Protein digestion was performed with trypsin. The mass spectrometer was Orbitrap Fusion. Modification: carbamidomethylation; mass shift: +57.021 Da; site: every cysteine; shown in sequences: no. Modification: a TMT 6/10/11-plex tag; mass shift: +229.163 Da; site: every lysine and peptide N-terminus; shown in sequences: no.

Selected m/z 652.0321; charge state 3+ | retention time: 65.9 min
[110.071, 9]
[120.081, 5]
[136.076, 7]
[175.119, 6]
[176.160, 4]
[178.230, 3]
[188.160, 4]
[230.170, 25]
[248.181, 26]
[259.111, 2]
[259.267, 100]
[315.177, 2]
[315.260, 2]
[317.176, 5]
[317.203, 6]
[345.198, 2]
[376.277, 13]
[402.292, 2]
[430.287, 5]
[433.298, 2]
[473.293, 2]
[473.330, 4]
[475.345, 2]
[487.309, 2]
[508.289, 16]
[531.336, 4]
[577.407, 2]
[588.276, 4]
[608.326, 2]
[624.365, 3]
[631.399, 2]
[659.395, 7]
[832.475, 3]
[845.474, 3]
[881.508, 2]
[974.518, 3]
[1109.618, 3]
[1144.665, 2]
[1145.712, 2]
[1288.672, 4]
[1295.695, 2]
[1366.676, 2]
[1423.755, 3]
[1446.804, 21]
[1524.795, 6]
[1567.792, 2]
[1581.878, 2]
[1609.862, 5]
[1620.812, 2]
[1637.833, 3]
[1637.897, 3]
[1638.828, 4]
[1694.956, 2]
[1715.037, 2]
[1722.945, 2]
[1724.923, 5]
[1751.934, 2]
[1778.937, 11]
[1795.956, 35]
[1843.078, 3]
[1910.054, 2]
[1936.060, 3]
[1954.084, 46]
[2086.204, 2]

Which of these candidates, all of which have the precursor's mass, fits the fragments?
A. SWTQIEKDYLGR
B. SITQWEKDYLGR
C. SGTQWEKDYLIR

It's B: SITQWEKDYLGR. Tally of matched b and y ions: 10 for A, 16 for B and 3 for C.

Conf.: 99%
Fragment annotation: y1 (175.119), y4 (508.289), y7 (1109.618), y8 (1295.695), y9 (1423.755), y10 (1524.795), y11 (1637.897), b1 (317.203), b2 (430.287), b3 (531.336), b4 (659.395), b5 (845.474), b6 (974.518), b8 (1446.804), b9 (1609.862), b10 (1722.945), a2 (402.292), a4 (631.399), a9 (1581.878), a10 (1694.956), parent (1954.084), imm Y (136.076), intact tag (230.170)